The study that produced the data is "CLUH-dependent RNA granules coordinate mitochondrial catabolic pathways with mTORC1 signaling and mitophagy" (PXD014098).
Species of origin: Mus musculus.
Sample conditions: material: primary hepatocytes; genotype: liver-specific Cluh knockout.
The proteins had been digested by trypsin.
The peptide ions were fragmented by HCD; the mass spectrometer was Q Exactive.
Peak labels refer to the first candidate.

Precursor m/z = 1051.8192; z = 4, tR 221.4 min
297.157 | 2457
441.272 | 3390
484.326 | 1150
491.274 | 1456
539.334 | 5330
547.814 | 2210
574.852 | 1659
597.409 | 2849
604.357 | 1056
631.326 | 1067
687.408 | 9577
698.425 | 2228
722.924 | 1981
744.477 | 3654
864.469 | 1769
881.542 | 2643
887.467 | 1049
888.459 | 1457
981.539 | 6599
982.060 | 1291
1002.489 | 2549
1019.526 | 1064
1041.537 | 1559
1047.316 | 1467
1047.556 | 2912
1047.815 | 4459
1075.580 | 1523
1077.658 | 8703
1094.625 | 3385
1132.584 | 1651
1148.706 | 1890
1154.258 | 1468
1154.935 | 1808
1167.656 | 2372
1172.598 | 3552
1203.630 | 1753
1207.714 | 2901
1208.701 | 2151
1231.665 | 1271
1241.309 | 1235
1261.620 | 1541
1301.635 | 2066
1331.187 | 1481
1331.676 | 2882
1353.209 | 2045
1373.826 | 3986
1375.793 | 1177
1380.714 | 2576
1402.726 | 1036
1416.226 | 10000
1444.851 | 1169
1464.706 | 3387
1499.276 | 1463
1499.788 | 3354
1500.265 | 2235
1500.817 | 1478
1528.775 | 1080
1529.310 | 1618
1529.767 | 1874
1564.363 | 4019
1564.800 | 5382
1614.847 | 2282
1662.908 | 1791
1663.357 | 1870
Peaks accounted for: 484.326 [y4] | 597.409 [y5] | 744.477 [y6] | 881.542 [y7] | 441.272 [y7++] | 1077.658 [y9] | 539.334 [y9++] | 1148.706 [y10] | 574.852 [y10++] | 1373.826 [y12] | 687.408 [y12++] | 1444.851 [y13] | 722.924 [y13++] | 1167.656 [y20++] | 1231.665 [y21++] | 1353.209 [y23++] | 1499.276 [y25++] | 698.425 [b6] | 981.539 [b9] | 491.274 [b9++] | 1094.625 [b10] | 547.814 [b10++] | 1207.714 [b11] | 604.357 [b11++] | 1614.847 [b14] | 1331.187 [b22++] | 1380.714 [b23++] | 1416.226 [b24++] | 1528.775 [b26++] | 1019.526 [b26+++] | 1154.258 [b30+++] | 1047.316 [prec-H2O++++] | 1047.556 [prec-NH3++++] | 297.157 [int(APQ)] | 1047.815 [prec-NH3++++ iso1] | 1499.788 [y25++ iso1]
Top candidate: ILDRSLPADILYEDQQC(cam)LVFRDVAPQAPVHFLVIPR [highly likely]
Elemental formula: C192H303N51O53S
Error: +4.1 ppm
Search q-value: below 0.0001
Protein match: Adenosine 5'-monophosphoramidase HINT2 (Hint2, Q9D0S9)
Order not shown by the fragments: I1-L6, P7-D9, Y12-E13, C17-D22, P25-Q26, P28-V29, V33-R36